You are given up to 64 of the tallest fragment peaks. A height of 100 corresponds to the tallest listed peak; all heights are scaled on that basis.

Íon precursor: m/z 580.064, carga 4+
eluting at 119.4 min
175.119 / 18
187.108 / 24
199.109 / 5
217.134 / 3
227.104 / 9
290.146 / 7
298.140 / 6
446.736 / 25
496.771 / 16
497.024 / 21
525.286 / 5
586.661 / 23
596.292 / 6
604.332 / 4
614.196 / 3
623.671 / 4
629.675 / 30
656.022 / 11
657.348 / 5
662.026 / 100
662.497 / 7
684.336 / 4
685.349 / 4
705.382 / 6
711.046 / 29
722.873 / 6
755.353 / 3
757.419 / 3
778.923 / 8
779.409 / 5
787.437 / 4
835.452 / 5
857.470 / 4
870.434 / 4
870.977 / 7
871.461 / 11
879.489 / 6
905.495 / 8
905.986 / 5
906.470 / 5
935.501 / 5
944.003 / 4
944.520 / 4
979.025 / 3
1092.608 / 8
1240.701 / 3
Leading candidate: SVFPEAIIIRPSDIFGREDR
Reliability: very high, 99%
Alternative assignments: none close
Chemical formula: C104H165N29O31; Cleavages seen: 10 of 19; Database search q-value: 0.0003; Species: Mus musculus; Measured neutral mass: 2316.227 Da
Fragment ions:
* 662.026 = y17(3+)
* 629.675 = y16(3+)
* 711.046 = y18(3+)
* 446.736 = y7(2+)
* 187.108 = b2
* 586.661 = y15(3+)
* 497.024 = y17(4+) iso1
* 175.119 = y1
* 496.771 = y17(4+)
* 227.104 = int PE
* 290.146 = y2
* 870.977 = y15-NH3(2+)
* 298.140 = int PEA
* 596.292 = y10(2+)
* 879.489 = y15(2+)
* 835.452 = y14-NH3(2+)
* 935.501 = y16-NH3(2+)
* 525.286 = y13(3+)
* 199.109 = int PE-CO
* 944.003 = y16(2+)
* 857.470 = b8

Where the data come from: Organism of origin: Mus musculus. Protein digestion was performed with trypsin. Spectra were recorded on Orbitrap Exploris 480 using HCD fragmentation.